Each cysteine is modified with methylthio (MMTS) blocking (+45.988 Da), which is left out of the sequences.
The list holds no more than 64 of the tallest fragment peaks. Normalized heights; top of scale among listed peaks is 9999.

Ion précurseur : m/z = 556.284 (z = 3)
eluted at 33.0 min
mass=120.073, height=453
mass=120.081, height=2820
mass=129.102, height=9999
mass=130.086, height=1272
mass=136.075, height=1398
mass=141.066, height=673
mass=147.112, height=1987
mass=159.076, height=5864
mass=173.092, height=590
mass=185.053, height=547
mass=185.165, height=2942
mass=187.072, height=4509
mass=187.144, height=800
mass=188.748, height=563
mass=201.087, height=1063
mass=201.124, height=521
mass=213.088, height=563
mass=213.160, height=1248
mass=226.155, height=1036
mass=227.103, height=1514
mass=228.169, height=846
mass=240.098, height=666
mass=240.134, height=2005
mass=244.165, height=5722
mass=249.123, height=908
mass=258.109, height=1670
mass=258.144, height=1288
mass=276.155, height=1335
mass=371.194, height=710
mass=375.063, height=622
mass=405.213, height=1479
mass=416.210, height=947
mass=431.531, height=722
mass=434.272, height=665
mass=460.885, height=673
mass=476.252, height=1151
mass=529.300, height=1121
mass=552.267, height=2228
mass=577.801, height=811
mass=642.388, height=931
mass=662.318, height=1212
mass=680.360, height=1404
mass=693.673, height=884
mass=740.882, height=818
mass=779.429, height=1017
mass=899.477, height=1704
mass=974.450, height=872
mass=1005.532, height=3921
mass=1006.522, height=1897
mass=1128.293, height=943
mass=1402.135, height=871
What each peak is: y1 +K at 147.11, y2 +E at 276.16, y4 +FE at 552.27, y5 +K at 680.36, y6 +V at 779.43, y8 +PE at 1005.53, y12(2+) at 740.88, b2 +DA at 187.07, b3 +A at 258.11, b6 +EKF at 662.32, y1-H2O at 129.10, y1-NH3 at 130.09, y2-H2O at 258.14, b3-H2O at 240.10, b5-H2O(2+) at 249.12, a2 at 159.08, int EKF at 405.21, int AEKF at 476.25, imm F at 120.08
Peptide call: DAAEKFPEVKFEEK (very strong, 99%)
Molecular formula: C76H115N17O25; Bonds covered: 8 of 13; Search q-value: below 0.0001; From protein: Isocitrate dehydrogenase [NAD] subunit, mitochondrial (LOC103515694, A0A1S3DCF1); Position in protein: 165-178; Organism: Diaphorina citri

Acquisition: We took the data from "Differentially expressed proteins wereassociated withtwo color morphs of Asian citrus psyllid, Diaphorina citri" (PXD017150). The biological material was derived from Diaphorina citri. The sample was digested using trypsin. Note that the instrument was Q Exactive.